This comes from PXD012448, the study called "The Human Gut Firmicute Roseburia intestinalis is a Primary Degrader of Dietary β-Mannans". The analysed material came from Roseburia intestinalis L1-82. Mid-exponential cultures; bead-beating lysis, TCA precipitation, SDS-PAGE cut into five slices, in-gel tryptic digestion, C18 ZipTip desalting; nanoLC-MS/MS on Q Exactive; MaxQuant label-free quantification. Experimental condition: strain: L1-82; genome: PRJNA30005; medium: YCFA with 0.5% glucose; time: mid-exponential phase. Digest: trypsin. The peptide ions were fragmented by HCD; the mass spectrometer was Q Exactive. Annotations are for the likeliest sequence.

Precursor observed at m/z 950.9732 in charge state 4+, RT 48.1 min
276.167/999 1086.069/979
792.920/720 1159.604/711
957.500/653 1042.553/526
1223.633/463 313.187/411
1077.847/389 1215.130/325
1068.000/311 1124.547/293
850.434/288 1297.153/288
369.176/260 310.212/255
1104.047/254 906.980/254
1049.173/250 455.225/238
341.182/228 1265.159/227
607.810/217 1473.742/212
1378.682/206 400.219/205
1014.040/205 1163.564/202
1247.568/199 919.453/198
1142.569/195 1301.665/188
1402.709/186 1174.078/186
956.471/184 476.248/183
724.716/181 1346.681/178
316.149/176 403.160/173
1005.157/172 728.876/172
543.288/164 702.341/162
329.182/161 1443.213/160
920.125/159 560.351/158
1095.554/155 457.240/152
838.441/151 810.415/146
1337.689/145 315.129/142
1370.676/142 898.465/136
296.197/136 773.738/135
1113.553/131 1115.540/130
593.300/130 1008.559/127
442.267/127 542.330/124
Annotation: y2+ = 276.167; y4+ = 476.248; y6+ = 702.341; y9++ = 543.288; y10++ = 607.810; y12++ = 728.876; y13++ = 792.920; y14++ = 850.434; y15++ = 906.980; y17++ = 1014.040; y18++ = 1042.553; y19++ = 1086.069; y20++ = 1159.604; y21++ = 1223.633; y22++ = 1297.153; y23++ = 1378.682; y23+++ = 919.453; y25+++ = 1005.157; y27+++ = 1077.847; y28+++ = 1115.540; y30+++ = 1163.564; b3+ = 313.187; b4+ = 400.219; b5+ = 457.240; y15-NH3++ = 898.465; y21-NH3++ = 1215.130; y22-CH4SO++ = 1265.159; y23-CH4SO++ = 1346.681
Best hit: LAQSGLSMEQYM(ox)QFSGLTLDKLEEQVRPEAETR 0.85; else LAQSGLSM(ox)EQYMQFSGLTLDKLEEQVRPEAETR 0.10
The fragments leave the site open.
Modified residues: oxidation on M12
Formula: C162H262N44O57S2
Theoretical neutral mass: 3799.8397 Da
Error: +6.3 ppm
Share of listed intensity explained: 57%
Protein: Trigger factor (tig, C7GE02)
Measured neutral mass: 3799.864 Da
Order not fixed by the main ion series: L1-Q3, S7-M8, E9-Q10, L17-T18, L22-E23, Q25-R27, P28-E29, A30-E31, T32-R33